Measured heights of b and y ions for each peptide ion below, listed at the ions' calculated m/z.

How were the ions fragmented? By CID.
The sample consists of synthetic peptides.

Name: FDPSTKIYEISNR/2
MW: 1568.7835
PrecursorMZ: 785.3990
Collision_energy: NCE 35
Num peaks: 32
263.103 1 b_2
289.162 1 y_2
360.155 1 b_3
376.194 1 y_3
395.211 1 b_7 2+
447.187 1 b_4
476.742 1 b_8 2+
489.278 5 y_4
511.785 1 y_8 2+
548.235 1 b_5
562.309 1 y_9 2+
597.806 1 b_10 2+
605.825 1 y_10 2+
618.321 2 y_5
641.322 1 b_11 2+
654.351 100 y_11 2+
676.330 1 b_6
698.343 1 b_12 2+
711.865 1 y_12 2+
781.384 1 y_6
789.414 1 b_7
894.468 8 y_7
952.477 1 b_8
1022.563 3 y_8
1081.520 1 b_9
1123.611 1 y_9
1194.604 1 b_10
1210.643 1 y_10
1281.636 1 b_11
1307.695 1 y_11
1395.679 1 b_12
1422.722 1 y_12

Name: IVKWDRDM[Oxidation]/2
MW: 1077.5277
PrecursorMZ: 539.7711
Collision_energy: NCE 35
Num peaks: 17
166.053 2 y_1
213.160 6 b_2
264.171 1 b_4 2+
281.080 1 y_2
341.255 3 b_3
433.695 100 y_6 2+
437.181 10 y_3
457.248 10 b_7 2+
483.229 22 y_7 2+
527.334 6 b_4
552.208 14 y_4
642.361 5 b_5
738.288 60 y_5
798.462 1 b_6
866.383 23 y_6
913.489 6 b_7
965.451 1 y_7

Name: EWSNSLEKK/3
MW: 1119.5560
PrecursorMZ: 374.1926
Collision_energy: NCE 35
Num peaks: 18
138.108 3 y_2 2+
147.113 1 y_1
202.629 1 y_3 2+
259.171 2 y_4 2+
275.208 2 y_2
302.687 19 y_5 2+
316.129 1 b_2
359.708 54 y_6 2+
403.161 100 b_3
403.224 100 y_7 2+
404.250 30 y_3
496.264 2 y_8 2+
517.204 1 b_4
517.334 1 y_4
604.236 1 b_5
604.366 1 y_5
717.320 1 b_6
846.363 1 b_7

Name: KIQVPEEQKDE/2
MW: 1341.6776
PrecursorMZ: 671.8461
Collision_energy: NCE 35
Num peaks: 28
242.186 5 b_2
263.087 3 y_2
348.208 1 b_6 2+
370.245 4 b_3
389.167 1 y_6 2+
391.182 8 y_3
412.729 1 b_7 2+
437.693 1 y_7 2+
469.313 40 b_4
476.759 1 b_8 2+
487.227 1 y_8 2+
519.241 7 y_4
540.806 2 b_9 2+
551.257 1 y_9 2+
566.366 1 b_5
598.320 61 b_10 2+
607.799 7 y_10 2+
648.284 6 y_5
695.409 8 b_6
777.326 2 y_6
824.451 16 b_7
874.379 100 y_7
952.510 20 b_8
973.447 18 y_8
1080.605 7 b_9
1101.506 8 y_9
1195.632 1 b_10
1214.590 10 y_10

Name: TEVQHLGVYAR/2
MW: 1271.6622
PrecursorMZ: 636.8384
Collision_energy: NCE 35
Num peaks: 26
231.098 20 b_2
246.156 3 y_2
283.158 1 y_5 2+
298.145 1 b_5 2+
330.166 10 b_3
383.198 1 b_7 2+
408.230 20 y_7 2+
409.219 23 y_3
458.225 5 b_4
472.259 6 y_8 2+
508.288 9 y_4
514.264 1 b_9 2+
521.793 80 y_9 2+
565.309 100 y_5
586.315 10 y_10 2+
595.283 24 b_5
678.393 57 y_6
708.367 49 b_6
765.389 6 b_7
815.452 89 y_7
864.457 21 b_8
943.511 34 y_8
1027.521 5 b_9
1042.579 12 y_9
1098.558 7 b_10
1171.622 1 y_10

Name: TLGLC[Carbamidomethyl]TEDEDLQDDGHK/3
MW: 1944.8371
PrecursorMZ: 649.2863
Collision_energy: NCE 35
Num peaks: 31
215.139 19 b_2
272.160 10 b_3
284.172 2 y_2
286.127 1 y_5 2+
341.193 4 y_3
350.156 1 y_6 2+
385.245 6 b_4
406.698 4 y_7 2+
456.220 4 y_4
464.212 2 y_8 2+
528.733 4 y_9 2+
545.275 2 b_5
571.247 7 y_5
699.306 5 y_6
701.292 14 y_12 2+
775.365 1 b_7
781.307 100 y_13 2+
812.390 10 y_7
890.392 19 b_8
900.373 3 b_16 2+
922.902 3 y_16 2+
927.417 3 y_8
1019.435 1 b_9
1056.459 2 y_9
1134.462 3 b_10
1171.486 2 y_10
1247.546 1 b_11
1300.529 1 y_11
1401.576 1 y_12
1490.631 1 b_13
1605.658 1 b_14

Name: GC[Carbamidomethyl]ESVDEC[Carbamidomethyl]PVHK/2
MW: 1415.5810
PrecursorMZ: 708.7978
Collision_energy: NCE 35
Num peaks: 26
218.059 7 b_2
284.172 10 y_2
347.102 8 b_3
383.240 2 y_3
385.187 1 y_6 2+
434.134 4 b_4
442.700 1 y_7 2+
480.293 39 y_4
492.234 2 y_8 2+
533.202 10 b_5
535.750 6 y_9 2+
600.272 16 y_10 2+
635.745 2 b_11 2+
640.324 31 y_5
648.229 14 b_6
680.287 4 y_11 2+
769.366 50 y_6
777.272 5 b_7
884.393 100 y_7
937.303 8 b_8
983.461 28 y_8
1034.355 1 b_9
1070.494 40 y_9
1133.424 8 b_10
1199.536 17 y_10
1270.483 27 b_11

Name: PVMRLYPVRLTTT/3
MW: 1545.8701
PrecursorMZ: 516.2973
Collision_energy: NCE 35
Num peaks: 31
197.128 4 b_2
221.113 2 y_2
242.639 3 b_4 2+
296.177 1 y_5 2+
299.181 4 b_5 2+
322.161 1 y_3
328.169 2 b_3
380.712 42 b_6 2+
394.237 28 y_7 2+
429.239 15 b_7 2+
435.245 4 y_4
478.773 8 b_8 2+
484.270 9 b_4
532.311 1 y_9 2+
556.823 8 b_9 2+
591.346 8 y_5
597.354 11 b_5
610.362 27 y_10 2+
613.366 8 b_10 2+
663.889 23 b_11 2+
675.882 100 y_11 2+
690.414 6 y_6
714.413 100 b_12 2+
725.416 45 y_12 2+
760.417 19 b_6
787.467 48 y_7
857.470 1 b_7
950.531 1 y_8
956.539 1 b_8
1063.615 1 y_9
1112.640 1 b_9